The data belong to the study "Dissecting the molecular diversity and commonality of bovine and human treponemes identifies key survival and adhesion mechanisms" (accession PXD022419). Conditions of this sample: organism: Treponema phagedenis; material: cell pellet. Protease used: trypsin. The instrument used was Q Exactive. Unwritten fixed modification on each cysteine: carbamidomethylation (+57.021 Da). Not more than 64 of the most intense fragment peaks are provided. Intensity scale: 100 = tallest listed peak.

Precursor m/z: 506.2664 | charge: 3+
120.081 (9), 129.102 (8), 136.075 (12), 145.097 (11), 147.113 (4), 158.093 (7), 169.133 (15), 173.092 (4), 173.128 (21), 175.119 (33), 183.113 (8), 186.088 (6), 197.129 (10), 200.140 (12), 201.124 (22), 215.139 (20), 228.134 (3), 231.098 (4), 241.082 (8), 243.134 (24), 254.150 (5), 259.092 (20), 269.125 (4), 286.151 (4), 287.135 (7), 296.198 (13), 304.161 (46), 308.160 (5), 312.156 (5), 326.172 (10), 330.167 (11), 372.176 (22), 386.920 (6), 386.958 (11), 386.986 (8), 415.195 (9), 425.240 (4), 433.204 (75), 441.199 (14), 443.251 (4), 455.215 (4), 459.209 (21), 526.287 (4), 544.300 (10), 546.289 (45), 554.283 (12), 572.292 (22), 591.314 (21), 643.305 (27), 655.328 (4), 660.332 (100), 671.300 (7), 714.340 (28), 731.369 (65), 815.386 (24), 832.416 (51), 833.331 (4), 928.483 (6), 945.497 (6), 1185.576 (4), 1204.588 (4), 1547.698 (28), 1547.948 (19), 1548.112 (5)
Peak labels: [(660.332, "y(5)"), (433.204, "y(3)"), (731.369, "y(6)"), (832.416, "y(7)"), (304.161, "y(2)"), (546.289, "y(4)"), (175.119, "y(1)"), (714.340, "y(6)-17"), (643.305, "y(5)-17"), (243.134, "int LE"), (815.386, "y(7)-17"), (572.292, "b(5)"), (201.124, "b(2)"), (372.176, "int LEE"), (459.209, "int SLEE"), (173.128, "a(2)"), (259.092, "int EE"), (215.139, "int IT"), (296.198, "b(3)-18"), (200.140, "int NI-28"), (554.283, "b(5)-18"), (330.167, "int SLE"), (145.097, "int TA-28"), (544.300, "a(5)"), (197.129, "int IT-18"), (415.195, "y(3)-18"), (241.082, "int EE-18"), (183.113, "b(2)-18"), (287.135, "y(2)-17"), (158.093, "y(1)-17"), (945.497, "y(8)"), (186.088, "int AN"), (928.483, "y(8)-17"), (312.156, "int SLE-18"), (443.251, "b(4)"), (173.092, "int TA"), (231.098, "int EE-28"), (425.240, "b(4)-18"), (1185.576, "y(10)-18"), (286.151, "y(2)-18"), (228.134, "int NI")]
Potential peptides: {"LSLEEITANIEER": "high, 99%"}
Calculated mass: 1515.7781 Da
Mass error: -0.4 ppm
Share of listed intensity explained: 80%
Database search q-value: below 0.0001
Residues the ladder does not order: L1-S2, L3-E4